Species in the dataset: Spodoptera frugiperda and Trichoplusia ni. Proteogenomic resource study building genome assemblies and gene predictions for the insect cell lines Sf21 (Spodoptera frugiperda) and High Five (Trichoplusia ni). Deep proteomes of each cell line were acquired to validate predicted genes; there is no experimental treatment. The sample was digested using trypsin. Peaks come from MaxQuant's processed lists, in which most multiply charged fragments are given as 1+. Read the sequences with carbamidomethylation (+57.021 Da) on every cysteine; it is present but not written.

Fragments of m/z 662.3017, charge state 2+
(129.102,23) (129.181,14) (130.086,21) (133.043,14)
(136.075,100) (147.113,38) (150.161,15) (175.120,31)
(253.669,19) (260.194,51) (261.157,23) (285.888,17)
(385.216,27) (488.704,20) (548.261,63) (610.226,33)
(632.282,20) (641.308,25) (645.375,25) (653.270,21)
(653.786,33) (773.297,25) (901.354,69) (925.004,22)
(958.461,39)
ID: [Carbamyl]-ANHDEYQYLK [moderate]
Observed mass: 1322.589 Da
What each peak is:
(129.102,23)(y1-H2O) (129.181,14)(unknown) (130.086,21)(y1-NH3) (133.043,14)(unknown)
(136.075,100)(Imm-Y) (147.113,38)(y1) (150.161,15)(unknown) (175.120,31)(unknown)
(253.669,19)(unknown) (260.194,51)(y2) (261.157,23)(unknown) (285.888,17)(unknown)
(385.216,27)(unknown) (488.704,20)(unknown) (548.261,63)(y8(2+)) (610.226,33)(b5)
(632.282,20)(unknown) (641.308,25)(unknown) (645.375,25)(unknown) (653.270,21)(unknown)
(653.786,33)(precursor-NH3(2+)) (773.297,25)(b6) (901.354,69)(b7) (925.004,22)(unknown)
(958.461,39)(y7)